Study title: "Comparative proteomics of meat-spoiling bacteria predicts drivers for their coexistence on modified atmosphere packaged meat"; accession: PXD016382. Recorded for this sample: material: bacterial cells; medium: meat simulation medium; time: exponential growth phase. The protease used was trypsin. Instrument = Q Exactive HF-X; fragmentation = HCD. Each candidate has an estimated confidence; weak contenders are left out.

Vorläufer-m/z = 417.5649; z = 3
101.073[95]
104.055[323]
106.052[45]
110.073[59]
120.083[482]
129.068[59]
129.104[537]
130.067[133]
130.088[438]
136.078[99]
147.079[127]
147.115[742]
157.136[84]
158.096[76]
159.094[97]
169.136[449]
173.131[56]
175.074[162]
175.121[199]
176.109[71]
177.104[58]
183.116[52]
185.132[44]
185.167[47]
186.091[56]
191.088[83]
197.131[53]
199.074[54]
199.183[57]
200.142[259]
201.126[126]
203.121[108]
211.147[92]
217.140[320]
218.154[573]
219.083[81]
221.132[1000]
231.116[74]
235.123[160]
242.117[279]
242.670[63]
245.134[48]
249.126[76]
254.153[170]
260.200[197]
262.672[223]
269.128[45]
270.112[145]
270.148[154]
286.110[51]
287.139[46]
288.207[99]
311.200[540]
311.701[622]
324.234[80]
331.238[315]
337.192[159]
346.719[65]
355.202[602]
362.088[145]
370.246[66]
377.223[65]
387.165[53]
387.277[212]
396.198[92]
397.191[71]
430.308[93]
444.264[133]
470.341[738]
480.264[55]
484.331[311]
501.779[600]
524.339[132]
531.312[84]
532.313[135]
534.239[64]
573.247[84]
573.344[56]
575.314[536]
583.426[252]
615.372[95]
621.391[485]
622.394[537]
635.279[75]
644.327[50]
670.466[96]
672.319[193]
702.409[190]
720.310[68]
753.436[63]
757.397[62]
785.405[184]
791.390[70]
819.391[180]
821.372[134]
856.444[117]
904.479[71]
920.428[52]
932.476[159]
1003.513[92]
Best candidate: TFDRDWVLAK (prob. 90%)
PTMs: none
Molecular formula: C58H87N15O16
Organism: Carnobacterium divergens
Order taken from the database: R4-W6
Ions assigned: {"221.13": "a2", "147.12": "y1", "501.78": "y8²⁺", "218.15": "y2", "129.10": "y1-H2O", "575.31": "y9²⁺", "120.08": "F immonium", "130.09": "y1-NH3", "331.24": "y3", "200.14": "y2-H2O", "821.37": "b6", "444.26": "y7²⁺", "201.13": "y2-NH3", "159.09": "W immonium", "430.31": "y4", "573.25": "int DRDW", "249.13": "b2", "231.12": "b2-H2O", "534.24": "int FDRD", "387.17": "int DRD"}